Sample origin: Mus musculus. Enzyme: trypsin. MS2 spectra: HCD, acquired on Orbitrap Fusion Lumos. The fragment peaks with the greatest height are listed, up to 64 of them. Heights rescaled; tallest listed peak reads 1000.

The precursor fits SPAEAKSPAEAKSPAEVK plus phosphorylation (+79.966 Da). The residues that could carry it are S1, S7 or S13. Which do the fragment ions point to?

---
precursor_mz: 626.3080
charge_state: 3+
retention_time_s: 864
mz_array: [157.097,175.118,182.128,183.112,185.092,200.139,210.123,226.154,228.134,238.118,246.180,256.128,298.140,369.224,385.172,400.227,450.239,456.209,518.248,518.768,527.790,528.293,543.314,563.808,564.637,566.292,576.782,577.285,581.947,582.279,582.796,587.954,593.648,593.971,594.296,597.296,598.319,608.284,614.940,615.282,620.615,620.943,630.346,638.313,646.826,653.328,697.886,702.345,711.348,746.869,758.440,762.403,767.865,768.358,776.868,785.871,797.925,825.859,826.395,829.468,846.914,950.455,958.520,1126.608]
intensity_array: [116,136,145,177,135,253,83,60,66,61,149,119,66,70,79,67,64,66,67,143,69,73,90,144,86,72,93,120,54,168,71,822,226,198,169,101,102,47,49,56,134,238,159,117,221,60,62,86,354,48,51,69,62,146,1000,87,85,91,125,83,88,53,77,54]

S7 is the modified position, so the peptide reads SPAEAKS[Phospho]PAEAKSPAEVK. The ions b2 at 185.092, b3 at 256.128 and y13 2+ at 711.348 fit S7 and not S1. Evidence: y11 2+ at 563.808, y6 at 630.346 and y8 at 829.468. Fits S7. Does not fit S13.

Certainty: 99%
Peaks accounted for: 711.348 -> y13 2+; 593.648 -> prec-H3PO4 3+; 630.346 -> y6; 246.180 -> y2; 563.808 -> y11 2+; 185.092 -> b2; 256.128 -> b3; 157.097 -> a2; 598.319 -> y12-H3PO4 2+; 597.296 -> y17 3+; 543.314 -> y5; 846.914 -> y16 2+; 702.345 -> y13-H2O 2+; 797.925 -> y16-H3PO4 2+; 829.468 -> y8; 385.172 -> b4; 958.520 -> y9; 566.292 -> b6-H2O; 762.403 -> y15-H3PO4 2+; 298.140 -> int PAE; 456.209 -> b5; 228.134 -> a3; 697.886 -> y14-H3PO4 2+; 238.118 -> b3-H2O; 653.328 -> b7-H3PO4; 615.282 -> b12-H2O 2+; 1126.608 -> y11; 950.455 -> b10-H3PO4; 758.440 -> y7; 746.869 -> y14 2+